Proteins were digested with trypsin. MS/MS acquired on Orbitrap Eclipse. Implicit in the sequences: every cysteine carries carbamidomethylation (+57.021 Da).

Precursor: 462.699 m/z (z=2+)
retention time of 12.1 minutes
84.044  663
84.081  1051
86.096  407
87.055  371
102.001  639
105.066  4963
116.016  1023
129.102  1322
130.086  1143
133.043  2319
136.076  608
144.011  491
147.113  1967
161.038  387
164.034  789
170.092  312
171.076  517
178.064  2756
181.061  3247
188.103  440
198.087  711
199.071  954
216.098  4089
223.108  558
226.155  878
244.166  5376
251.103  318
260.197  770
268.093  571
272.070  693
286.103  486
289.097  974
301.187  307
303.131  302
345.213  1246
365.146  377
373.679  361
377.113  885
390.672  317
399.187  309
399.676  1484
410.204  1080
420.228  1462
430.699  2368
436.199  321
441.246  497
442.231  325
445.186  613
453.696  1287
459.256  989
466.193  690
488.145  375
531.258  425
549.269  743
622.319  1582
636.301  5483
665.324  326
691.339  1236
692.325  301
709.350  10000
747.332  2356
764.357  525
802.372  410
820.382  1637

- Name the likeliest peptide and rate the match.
  1. CQSECLK 99%

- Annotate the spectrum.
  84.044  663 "immonium E-H2O"
84.081  1051 "immonium K-NH3"
86.096  407 "immonium L/I"
87.055  371 "unknown"
102.001  639 "unknown"
105.066  4963 "unknown"
116.016  1023 "unknown"
129.102  1322 "y1-H2O"
130.086  1143 "y1-NH3"
133.043  2319 "a1"
136.076  608 "unknown"
144.011  491 "unknown"
147.113  1967 "y1"
161.038  387 "unknown"
164.034  789 "unknown"
170.092  312 "unknown"
171.076  517 "unknown"
178.064  2756 "unknown"
181.061  3247 "unknown"
188.103  440 "unknown"
198.087  711 "unknown"
199.071  954 "unknown"
216.098  4089 "unknown"
223.108  558 "unknown"
226.155  878 "unknown"
244.166  5376 "unknown"
251.103  318 "unknown"
260.197  770 "y2"
268.093  571 "unknown"
272.070  693 "b2-NH3"
286.103  486 "unknown"
289.097  974 "b2"
301.187  307 "unknown"
303.131  302 "unknown"
345.213  1246 "unknown"
365.146  377 "unknown"
373.679  361 "y6-H2O++"
377.113  885 "int SEC"
390.672  317 "unknown"
399.187  309 "unknown"
399.676  1484 "unknown"
410.204  1080 "unknown"
420.228  1462 "y3"
430.699  2368 "unknown"
436.199  321 "unknown"
441.246  497 "unknown"
442.231  325 "unknown"
445.186  613 "unknown"
453.696  1287 "precursor-H2O++"
459.256  989 "unknown"
466.193  690 "unknown"
488.145  375 "b4-NH3"
531.258  425 "y4-H2O"
549.269  743 "y4"
622.319  1582 "unknown"
636.301  5483 "y5"
665.324  326 "unknown"
691.339  1236 "unknown"
692.325  301 "unknown"
709.350  10000 "unknown"
747.332  2356 "y6-NH3"
764.357  525 "y6"
802.372  410 "unknown"
820.382  1637 "unknown"

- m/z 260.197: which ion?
  That's y2 at m/z 260.197, in other words the last 2 residues (LK), charge 1+.

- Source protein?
  Thionin-like protein (KIW84_075611, A0A9D4VUF7, Pisum sativum), residues 113 to 119.

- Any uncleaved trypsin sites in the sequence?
  Missed cleavages: none.